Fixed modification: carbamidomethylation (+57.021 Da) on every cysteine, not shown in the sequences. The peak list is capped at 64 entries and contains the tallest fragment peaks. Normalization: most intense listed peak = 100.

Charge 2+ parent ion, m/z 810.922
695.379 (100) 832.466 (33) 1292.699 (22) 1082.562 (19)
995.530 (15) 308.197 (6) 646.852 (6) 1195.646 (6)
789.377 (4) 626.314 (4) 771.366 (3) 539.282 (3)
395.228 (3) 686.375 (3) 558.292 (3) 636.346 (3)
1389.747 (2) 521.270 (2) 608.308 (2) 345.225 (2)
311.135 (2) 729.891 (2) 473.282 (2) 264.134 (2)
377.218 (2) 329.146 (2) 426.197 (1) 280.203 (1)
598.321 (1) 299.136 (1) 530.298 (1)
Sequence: SGSPPLSYPVYQGIR
Match probability: 0.99
Chemical formula: C74H113N19O22 | Share of listed intensity explained: 97% | Backbone bonds with an ion: 9 of 14 | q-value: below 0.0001 | Precursor neutral mass: 1619.829 Da
Fragment matches: [(345.225, "y3"), (473.282, "y4"), (636.346, "y5"), (832.466, "y7"), (995.530, "y8"), (1082.562, "y9"), (1195.646, "y10"), (598.321, "y10++"), (1292.699, "y11"), (646.852, "y11++"), (1389.747, "y12"), (695.379, "y12++"), (329.146, "b4"), (426.197, "b5"), (539.282, "b6"), (626.314, "b7"), (789.377, "b8"), (686.375, "y12-H2O++"), (729.891, "y13-H2O++"), (311.135, "b4-H2O"), (521.270, "b6-H2O"), (608.308, "b7-H2O"), (771.366, "b8-H2O"), (308.197, "internal PPL"), (395.228, "internal SPPL"), (558.292, "internal PPLSY")]

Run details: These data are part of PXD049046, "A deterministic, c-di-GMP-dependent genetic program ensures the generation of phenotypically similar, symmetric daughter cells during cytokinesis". Biological source: Myxococcus xanthus. Peptides were generated by digestion with trypsin. Acquisition: HCD on Orbitrap Exploris 480.